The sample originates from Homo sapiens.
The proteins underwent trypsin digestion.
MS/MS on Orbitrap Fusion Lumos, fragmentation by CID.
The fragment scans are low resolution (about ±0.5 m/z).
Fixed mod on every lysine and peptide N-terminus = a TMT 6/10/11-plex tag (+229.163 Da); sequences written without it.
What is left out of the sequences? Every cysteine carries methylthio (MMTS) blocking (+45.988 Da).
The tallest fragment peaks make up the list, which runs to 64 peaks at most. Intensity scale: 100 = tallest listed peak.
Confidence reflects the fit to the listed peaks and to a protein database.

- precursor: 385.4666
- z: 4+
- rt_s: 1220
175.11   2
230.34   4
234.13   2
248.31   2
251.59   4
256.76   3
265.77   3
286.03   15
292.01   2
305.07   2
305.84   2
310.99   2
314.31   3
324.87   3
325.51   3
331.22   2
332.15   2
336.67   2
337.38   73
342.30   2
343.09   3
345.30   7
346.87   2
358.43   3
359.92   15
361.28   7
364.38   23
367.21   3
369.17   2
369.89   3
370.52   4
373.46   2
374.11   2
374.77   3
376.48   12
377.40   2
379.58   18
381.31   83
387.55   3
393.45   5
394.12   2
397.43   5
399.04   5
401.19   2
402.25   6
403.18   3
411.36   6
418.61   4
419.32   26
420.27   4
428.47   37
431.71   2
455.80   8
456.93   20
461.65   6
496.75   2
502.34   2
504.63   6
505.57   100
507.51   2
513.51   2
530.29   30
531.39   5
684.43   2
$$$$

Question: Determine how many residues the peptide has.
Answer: It contains 10 residues.

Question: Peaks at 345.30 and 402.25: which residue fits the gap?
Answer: For a gap of 56.95, the match is glycine (G), with residue mass 57.02.

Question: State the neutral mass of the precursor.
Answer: 1537.837 Da = 4 × (m/z − 1.00728).

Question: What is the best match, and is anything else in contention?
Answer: DGQPGHKGER 99%

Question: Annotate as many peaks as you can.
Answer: 505.57 [y7++] | 381.31 [prec-H2O++++] | 337.38 [y7+++] | 428.47 [y5++] | 530.29 [b3] | 419.32 [y5-H2O++] | 456.93 [y6++] | 286.03 [y5+++ or y2-H2O] | 359.92 [y4++] | 455.80 [b9+++] | 361.28 [y3] | 345.30 [b1] | 402.25 [b2] | 531.39 [b3 M+1] | 175.11 [y1] | 684.43 [b5]

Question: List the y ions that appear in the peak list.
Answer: y1, y3, y4, y5, y6 and y7.

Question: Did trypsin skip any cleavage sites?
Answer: Yes, 1: after K7.